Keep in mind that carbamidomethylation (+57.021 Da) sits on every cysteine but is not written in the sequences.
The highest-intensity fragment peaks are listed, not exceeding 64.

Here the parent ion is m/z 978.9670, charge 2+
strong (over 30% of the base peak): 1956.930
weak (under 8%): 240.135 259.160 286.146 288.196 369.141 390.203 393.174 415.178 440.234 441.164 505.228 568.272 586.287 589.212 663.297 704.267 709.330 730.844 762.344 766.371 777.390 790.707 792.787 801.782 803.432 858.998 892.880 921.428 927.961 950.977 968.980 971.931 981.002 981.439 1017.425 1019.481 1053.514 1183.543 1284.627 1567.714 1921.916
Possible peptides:
1. GQAELSSEHLELTGDSQR 65%
Peak labels:
286.146: y2-17
369.141: b4-17
390.203: y3
505.228: y4
568.272: b6-18
586.287: b6
663.297: y6
777.390: y14-18(2+)
1284.627: y11
1567.714: b15

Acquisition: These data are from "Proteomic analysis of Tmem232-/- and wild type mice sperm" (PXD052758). The biological material was derived from Mus musculus. Sample details: material: sperm from caudal epididymis; time: 8 weeks old; multiplexed genotypes: Tmem232 knockout and wild type. Digestion enzyme: trypsin. The spectra were recorded on timsTOF Pro. Fragments with a clear isotope pattern were recalculated as singly charged ions.